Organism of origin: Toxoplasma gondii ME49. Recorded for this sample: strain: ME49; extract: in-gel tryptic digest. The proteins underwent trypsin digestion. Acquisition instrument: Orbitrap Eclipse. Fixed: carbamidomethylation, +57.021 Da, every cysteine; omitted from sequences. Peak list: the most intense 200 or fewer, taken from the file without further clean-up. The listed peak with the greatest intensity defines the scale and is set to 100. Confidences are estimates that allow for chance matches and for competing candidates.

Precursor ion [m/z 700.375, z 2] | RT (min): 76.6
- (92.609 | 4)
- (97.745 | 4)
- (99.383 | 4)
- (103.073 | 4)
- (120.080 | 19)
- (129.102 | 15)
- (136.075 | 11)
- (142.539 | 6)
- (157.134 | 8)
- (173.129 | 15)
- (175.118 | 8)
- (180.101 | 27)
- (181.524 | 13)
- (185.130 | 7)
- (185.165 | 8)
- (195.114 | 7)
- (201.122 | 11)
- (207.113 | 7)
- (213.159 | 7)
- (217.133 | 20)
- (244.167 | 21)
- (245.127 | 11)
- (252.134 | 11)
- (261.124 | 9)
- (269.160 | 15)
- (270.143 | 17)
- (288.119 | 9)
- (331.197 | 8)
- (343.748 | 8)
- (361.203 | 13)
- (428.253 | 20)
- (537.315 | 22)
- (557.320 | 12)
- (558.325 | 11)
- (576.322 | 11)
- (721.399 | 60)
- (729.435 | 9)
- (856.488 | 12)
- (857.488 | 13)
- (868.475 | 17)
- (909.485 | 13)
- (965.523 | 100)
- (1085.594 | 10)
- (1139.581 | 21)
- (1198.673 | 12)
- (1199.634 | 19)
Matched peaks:
mz,ion
175.12,y1
537.32,y5
721.40,y7
361.20,y7++
868.48,y8
965.52,y9
1199.63,y11
201.12,b2
270.14,b3-H2O
173.13,a2
195.11,PP internal
217.13,FP-CO internal
245.13,FP internal
120.08,immonium F
Proposed peptide: LSSFPFPSPPPAR (confident, 99%)
Molecular formula: C67H98N16O17
Calculated mass: 1398.7296 Da
Intensity explained: 49%
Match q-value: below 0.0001
From protein: Helicase associated domain (Ha2) protein (TGME49_295070, A0A125YVK6)
Position in protein: 1072-1084
Organism: Toxoplasma gondii